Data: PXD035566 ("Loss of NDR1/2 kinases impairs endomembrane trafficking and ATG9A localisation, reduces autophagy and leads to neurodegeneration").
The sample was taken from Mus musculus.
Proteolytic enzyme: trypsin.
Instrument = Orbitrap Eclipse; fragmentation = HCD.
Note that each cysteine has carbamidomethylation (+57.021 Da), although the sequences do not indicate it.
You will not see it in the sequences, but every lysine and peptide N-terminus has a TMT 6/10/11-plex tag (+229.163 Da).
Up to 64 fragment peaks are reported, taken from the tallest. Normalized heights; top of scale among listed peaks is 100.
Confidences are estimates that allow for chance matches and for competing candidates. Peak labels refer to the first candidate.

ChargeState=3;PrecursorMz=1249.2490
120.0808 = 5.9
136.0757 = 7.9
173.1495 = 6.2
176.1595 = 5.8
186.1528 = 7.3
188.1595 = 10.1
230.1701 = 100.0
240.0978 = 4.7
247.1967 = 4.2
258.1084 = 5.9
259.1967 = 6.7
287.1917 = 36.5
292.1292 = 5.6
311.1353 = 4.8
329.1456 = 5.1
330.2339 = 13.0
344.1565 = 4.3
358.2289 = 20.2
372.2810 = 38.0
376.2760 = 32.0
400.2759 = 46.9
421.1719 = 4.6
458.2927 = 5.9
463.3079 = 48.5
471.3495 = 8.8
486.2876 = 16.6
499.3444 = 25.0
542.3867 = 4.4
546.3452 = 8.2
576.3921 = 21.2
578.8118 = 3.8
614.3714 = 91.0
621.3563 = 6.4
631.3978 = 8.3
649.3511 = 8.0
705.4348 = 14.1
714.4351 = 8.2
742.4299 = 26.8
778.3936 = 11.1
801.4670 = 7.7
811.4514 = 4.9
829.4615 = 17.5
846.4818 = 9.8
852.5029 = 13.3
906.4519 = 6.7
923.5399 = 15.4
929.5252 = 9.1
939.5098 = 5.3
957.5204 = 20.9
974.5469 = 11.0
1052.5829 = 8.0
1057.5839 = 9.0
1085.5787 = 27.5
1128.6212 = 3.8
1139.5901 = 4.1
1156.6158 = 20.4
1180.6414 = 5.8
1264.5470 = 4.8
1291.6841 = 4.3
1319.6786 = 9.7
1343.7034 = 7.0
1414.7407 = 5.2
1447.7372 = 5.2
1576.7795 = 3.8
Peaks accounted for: 376.2760 [y1 +K], 463.3079 [y2 +S], 358.2289 [b1 +Q], 486.2876 [b2 +Q], 649.3511 [b3 +Y], 778.3936 [b4 +E], 906.4519 [b5 +Q], 546.3452 [y3-64], 1264.5470 [b8-64], 330.2339 [a1], 458.2927 [a2], 621.3563 [a3], 120.0808 [immonium F], 136.0757 [immonium Y], 230.1701 [cleaved tag]
Peptide call: QQYEQCM(+15.99)DLQLFYRDTEQVDNWM(+15.99)SK [90%]
Chemical formula: C156[13C]8H247N39[15N]2O53S3
Monoisotopic mass: 3744.7264 Da
Precursor error: -0.3 ppm
Share of listed intensity explained: 32%
Bonds covered: 7 of 24
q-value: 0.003
Organism: Mus musculus
Order not shown by the fragments: C6-M23
Probably co-isolated: GIVDQSQQAYQEAFEISK (2+), giving 400.2759 [b2], 499.3444 [b3], 576.3921 [y3], 614.3714 [b4], 705.4348 [y4], 742.4299 [b5], 829.4615 [b6], 852.5029 [y5], 923.5399 [y6], 957.5204 [b7], 1052.5829 [y7], 1085.5787 [b8], 1156.6158 [b9], 1180.6414 [y8], 1319.6786 [b10], 1343.7034 [y9], 1414.7407 [y10], 1447.7372 [b11], 1576.7795 [b12]